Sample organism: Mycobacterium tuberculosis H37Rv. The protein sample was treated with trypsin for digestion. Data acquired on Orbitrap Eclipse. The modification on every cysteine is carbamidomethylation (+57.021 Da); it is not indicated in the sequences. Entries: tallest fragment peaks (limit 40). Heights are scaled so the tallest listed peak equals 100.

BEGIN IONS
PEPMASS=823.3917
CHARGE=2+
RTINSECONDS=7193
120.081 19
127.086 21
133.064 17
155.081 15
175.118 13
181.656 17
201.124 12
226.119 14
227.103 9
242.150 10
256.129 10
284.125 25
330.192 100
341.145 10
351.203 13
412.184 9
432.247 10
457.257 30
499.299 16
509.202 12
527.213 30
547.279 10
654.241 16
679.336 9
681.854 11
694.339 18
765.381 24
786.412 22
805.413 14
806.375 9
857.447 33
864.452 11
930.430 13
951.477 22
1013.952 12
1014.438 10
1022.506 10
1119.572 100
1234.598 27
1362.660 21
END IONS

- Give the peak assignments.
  {"y4": 432.247, "y5 +D": 547.279, "y6 +F": 694.339, "y7 +A": 765.381, "y8 +V": 864.452, "y9 +S": 951.477, "y10 +A": 1022.506, "y11 +P": 1119.572, "y12 +D": 1234.598, "y14 +GA": 1362.660, "b2 +GP": 155.081, "b3 +E": 284.125, "b4 +G": 341.145, "b5 +A": 412.184, "b6 +D": 527.213, "b6-H2O": 509.202, "a2": 127.086, "a3": 256.129, "int. PE": 227.103, "Imm-F": 120.081}

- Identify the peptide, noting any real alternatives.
  GPEGADPASVAFDAVDK (0.99)